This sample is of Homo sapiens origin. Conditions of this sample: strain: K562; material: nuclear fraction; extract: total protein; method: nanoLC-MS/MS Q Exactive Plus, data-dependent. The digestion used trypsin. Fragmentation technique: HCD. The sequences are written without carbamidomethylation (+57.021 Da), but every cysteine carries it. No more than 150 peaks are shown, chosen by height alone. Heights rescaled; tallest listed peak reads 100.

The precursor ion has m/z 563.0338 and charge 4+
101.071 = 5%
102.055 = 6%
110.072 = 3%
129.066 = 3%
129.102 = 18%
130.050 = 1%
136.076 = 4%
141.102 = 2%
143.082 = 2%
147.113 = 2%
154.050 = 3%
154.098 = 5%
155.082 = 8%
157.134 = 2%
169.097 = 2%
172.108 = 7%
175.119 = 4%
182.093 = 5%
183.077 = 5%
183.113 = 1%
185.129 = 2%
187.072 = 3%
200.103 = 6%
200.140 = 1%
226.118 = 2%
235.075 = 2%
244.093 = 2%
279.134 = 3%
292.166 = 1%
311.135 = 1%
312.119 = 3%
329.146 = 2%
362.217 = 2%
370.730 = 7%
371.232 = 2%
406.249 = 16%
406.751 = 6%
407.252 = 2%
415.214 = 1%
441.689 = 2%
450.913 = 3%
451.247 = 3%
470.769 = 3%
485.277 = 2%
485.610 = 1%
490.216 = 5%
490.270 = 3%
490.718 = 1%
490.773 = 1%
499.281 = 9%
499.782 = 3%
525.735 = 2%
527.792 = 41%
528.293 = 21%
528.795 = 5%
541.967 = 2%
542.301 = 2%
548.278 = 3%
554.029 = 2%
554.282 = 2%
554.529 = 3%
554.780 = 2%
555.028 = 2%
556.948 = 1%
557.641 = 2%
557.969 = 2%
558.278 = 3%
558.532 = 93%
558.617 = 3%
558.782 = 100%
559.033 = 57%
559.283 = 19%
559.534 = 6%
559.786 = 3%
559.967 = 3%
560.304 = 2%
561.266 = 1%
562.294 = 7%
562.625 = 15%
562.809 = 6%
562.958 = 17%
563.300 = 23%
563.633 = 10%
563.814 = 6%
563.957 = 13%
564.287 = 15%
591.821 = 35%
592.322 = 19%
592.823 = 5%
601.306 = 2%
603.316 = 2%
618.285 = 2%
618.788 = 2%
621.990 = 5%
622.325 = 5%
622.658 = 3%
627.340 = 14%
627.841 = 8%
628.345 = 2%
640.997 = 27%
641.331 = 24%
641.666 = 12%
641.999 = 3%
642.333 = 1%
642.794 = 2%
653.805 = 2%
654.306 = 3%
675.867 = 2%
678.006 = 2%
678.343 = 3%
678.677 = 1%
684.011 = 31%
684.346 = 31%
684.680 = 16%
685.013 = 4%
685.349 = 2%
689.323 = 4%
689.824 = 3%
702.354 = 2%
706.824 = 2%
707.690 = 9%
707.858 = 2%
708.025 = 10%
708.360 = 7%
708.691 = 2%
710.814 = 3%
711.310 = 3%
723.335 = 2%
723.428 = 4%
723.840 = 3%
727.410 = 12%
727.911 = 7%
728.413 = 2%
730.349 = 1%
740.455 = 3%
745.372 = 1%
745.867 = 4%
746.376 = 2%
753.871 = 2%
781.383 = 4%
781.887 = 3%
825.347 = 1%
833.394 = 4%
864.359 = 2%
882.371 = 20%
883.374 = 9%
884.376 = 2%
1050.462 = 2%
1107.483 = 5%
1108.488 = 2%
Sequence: QAEGGERGGGPAGAGGEAPAALRGR (prob. 0.99)
PTMs: none
Molecular formula: C90H149N35O33
Bond coverage: 14 of 24
Source protein: Exosome complex component MTR3 (EXOSC6, Q5RKV6)
Taxon: Homo sapiens
Stretches of unproven order: G5-E6, R7-G10, G13-A14, P19-G24
Ion assignments: precursor-NH3^4 558.782; precursor-H2O^4 558.532; precursor-NH3^4+i 559.033; y11^2 527.792; y13^2 591.821; y23^3+i 684.346; y23^3 684.011; y22^3 640.997; y22^3+i 641.331; y11^2+i 528.293; b10-NH3 882.371; precursor-NH3^4+2i 559.283; y13^2+i 592.322; y23^3+2i 684.680; y8^2 406.249; y14^2 627.340; y22^3+2i 641.666; y24^3+i 708.025; y10^2 499.281; y24^3 707.690; b10-NH3+i 883.374; y14^2+i 627.841; GP internal 155.082; y24^3+2i 708.360; y7^2 370.730; a2 172.108; E immonium 102.055; precursor-NH3^4+3i 559.534; y8^2+i 406.751; b2 200.103; b2-H2O 182.093; y11^2+2i 528.795; y13^2+2i 592.823; y21^3+i 622.325; a1 101.071; b2-NH3 183.077; y21^3 621.990; b11-NH3^2 490.216; b13-NH3 1107.483; y23^3+3i 685.013; y1 175.119; y7-NH3 723.428; y22^3+3i 641.999; b7-NH3 711.310; y10^2+i 499.782; y15^3+i 451.247; AG internal 129.066; y9^2 470.769; y15^3 450.913; y19^3 559.967; b17-H2O^2 710.814; b3-NH3 312.119; y7 740.455; EG internal 187.072; y21^3+2i 622.658; y14^2+2i 628.345; y7-NH3^2 362.217; b12-NH3 1050.462; y19^3+i 560.304; GPA internal 226.118; y7^2+i 371.232; b10-NH3^2 441.689; y15^2 675.867; PA internal 169.097; b13-NH3+i 1108.488; AL internal 185.129; EGG internal 244.093; AL-CO internal 157.134; y8^2+2i 407.252; b10-NH3+2i 884.376; AA internal 143.082; y24^3+3i 708.691; b12-NH3^2 525.735; b3 329.146; PA-CO internal 141.102; b3-H2O 311.135; b11-NH3^2+i 490.718; b9-NH3 825.347